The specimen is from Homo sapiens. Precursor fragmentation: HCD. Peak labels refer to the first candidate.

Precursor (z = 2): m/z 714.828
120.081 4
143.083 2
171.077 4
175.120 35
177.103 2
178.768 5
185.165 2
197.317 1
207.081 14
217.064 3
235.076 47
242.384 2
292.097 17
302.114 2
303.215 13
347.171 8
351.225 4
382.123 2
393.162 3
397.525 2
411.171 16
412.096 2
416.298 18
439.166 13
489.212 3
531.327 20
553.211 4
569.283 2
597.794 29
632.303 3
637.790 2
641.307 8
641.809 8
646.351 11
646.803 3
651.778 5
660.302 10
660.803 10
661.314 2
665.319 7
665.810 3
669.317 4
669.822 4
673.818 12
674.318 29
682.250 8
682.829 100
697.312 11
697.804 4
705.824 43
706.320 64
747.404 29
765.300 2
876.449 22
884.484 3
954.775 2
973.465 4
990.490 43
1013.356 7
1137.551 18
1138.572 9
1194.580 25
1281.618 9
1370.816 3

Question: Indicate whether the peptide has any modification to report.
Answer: Yes, this peptide carries oxidation on M1.

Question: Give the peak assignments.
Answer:
ion	m/z
Imm-F	120.081
b2-64	171.077
y1	175.120
a2	207.081
b2-18	217.064
b2	235.076
b3	292.097
y2	303.215
a4	411.171
y3	416.298
b4	439.166
b5-64	489.212
y4	531.327
b5	553.211
y9(2+)	569.283
y10(2+)	597.794
y11-18(2+)	632.303
y11(2+)	641.307
y11(2+) iso1	641.809
y5	646.351
b6	682.250
parent-64(2+)	682.829
parent-18(2+)	705.824
parent-17(2+)	706.320
y6	747.404
y7	876.449
y8-17	973.465
y8	990.490
b9	1013.356
y9	1137.551
y10	1194.580
y11	1281.618

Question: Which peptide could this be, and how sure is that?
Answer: M[Oxidation]SGFNETDDLKR (prob. 0.99)

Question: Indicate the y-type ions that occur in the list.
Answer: y1, y2, y3, y4, y5, y6, y7, y8, y9, y10 and y11.

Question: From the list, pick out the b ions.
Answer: b2, b3, b4, b5, b6 and b9.

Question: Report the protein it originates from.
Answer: Plastin-3 (PLS3, P13797), residues 325 to 336.

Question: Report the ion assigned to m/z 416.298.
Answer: The ion observed at m/z 416.298 is y3. It represents the last 3 residues (LKR), charge 1+.